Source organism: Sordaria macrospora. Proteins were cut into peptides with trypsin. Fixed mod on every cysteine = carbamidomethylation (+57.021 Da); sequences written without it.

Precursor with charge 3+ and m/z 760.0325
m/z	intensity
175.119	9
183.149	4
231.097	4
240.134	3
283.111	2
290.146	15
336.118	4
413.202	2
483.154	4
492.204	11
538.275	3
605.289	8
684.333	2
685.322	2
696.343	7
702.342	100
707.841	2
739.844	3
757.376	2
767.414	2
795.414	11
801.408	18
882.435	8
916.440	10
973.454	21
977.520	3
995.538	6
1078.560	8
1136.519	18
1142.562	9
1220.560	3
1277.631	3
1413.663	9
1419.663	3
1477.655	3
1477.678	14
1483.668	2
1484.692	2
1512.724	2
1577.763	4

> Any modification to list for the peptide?
Yep: oxidation on M10.

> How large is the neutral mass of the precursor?
The neutral mass is 2277.076 Da, from (m/z − 1.00728) × 3.

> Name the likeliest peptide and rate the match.
1. KEFGPHVSLM(+15.99)YGDVPISDDR (very high, 99%)

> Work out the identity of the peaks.
175.119 -> y1 | 240.134 -> b2-H2O | 290.146 -> y2 | 336.118 -> int YGD | 413.202 -> int PISD | 483.154 -> int M(+15.99)YGD | 492.204 -> y4 | 605.289 -> y5 | 684.333 -> y6-H2O | 685.322 -> y6-NH3 | 696.343 -> b6 | 702.342 -> y6 | 767.414 -> a7 | 795.414 -> b7 | 801.408 -> y7 | 882.435 -> b8 | 916.440 -> y8 | 973.454 -> y9 | 977.520 -> b9-H2O | 995.538 -> b9 | 1078.560 -> b10-CH4SO | 1136.519 -> y10 | 1142.562 -> b10 | 1477.678 -> b13 | 1483.668 -> y13

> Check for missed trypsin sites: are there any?
n = 1; after K1.

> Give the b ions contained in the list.
b6, b7, b8, b9, b10 and b13.

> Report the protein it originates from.
2',3'-cyclic-nucleotide 3'-phosphodiesterase (SMACR_03260, A0A8S9A1P6), residues 141 to 160.